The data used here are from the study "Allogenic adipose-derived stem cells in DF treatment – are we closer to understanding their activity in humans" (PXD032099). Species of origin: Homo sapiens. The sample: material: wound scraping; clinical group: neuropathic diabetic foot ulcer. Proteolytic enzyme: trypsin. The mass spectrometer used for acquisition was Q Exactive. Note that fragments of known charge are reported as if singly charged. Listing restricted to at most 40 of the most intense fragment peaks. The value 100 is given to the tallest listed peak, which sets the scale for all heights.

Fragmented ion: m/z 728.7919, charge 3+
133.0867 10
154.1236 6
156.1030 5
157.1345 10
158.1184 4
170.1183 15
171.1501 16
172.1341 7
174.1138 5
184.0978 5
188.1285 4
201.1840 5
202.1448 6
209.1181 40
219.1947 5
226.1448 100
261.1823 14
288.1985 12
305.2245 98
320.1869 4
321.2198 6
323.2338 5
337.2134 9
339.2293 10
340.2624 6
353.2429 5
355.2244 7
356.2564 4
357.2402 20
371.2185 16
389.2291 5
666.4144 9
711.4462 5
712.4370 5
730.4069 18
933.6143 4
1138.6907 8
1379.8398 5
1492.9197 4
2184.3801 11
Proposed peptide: VIEK(+304.21)VQHIQLLQK(+304.21)
ID confidence: tentative, 55%
Peaks accounted for: prec+ at 2184.3801; b7+ at 1138.6907; b9+ at 1379.8398; y5+ at 933.6143; b10+ at 1492.9197